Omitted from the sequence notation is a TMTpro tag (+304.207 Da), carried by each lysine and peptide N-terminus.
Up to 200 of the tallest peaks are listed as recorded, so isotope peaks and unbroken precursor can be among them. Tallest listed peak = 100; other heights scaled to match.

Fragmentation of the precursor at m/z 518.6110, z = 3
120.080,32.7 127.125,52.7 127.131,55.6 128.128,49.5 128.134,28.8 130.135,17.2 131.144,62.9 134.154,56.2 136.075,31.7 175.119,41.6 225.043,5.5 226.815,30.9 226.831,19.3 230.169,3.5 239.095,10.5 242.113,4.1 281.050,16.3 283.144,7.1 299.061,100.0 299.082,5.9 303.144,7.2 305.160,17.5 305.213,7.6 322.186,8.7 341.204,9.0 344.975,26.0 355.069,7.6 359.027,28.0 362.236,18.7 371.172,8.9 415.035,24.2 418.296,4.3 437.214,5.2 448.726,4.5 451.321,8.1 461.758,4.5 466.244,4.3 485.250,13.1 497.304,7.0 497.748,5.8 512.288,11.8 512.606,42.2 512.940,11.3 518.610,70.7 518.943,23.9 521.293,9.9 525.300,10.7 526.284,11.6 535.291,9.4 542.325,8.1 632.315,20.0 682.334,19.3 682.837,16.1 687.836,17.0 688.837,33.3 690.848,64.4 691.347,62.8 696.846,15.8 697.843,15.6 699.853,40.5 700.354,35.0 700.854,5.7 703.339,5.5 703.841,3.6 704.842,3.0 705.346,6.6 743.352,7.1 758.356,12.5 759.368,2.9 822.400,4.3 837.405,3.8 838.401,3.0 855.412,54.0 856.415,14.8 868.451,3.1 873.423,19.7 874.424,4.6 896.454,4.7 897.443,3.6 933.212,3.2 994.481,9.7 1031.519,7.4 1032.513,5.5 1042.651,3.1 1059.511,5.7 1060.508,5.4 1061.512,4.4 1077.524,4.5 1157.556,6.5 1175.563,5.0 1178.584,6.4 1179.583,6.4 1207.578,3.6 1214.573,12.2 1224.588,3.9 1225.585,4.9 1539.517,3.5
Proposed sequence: GYRP[Oxidation]QFYFR (fair)
Peaks accounted for: prec³⁺ 518.610, tag reporter 131.144, tag reporter 134.154, tag reporter 127.131, tag reporter 127.125, tag reporter 128.128, prec-H2O³⁺ 512.606, y1 175.119, imm. F 120.080, imm. Y 136.075, tag reporter 128.134, prec³⁺ isotope 518.943, y4 632.315, y6 873.423, b1 362.236, y2-NH3 305.160, tag reporter 130.135, y3 485.250, b6-H2O²⁺ 526.284, prec-H2O³⁺ isotope 512.940, b2 525.300, b6²⁺ 535.291, b3²⁺ 341.204, y2 322.186, tag ion 305.213, y5-NH3 743.352, a2 497.304, y6²⁺ 437.214, y8-NH3 1175.563, y6 isotope 874.424, b5²⁺ 461.758

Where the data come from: Enzyme used for proteolysis: trypsin. The spectra were recorded on Orbitrap Fusion Lumos.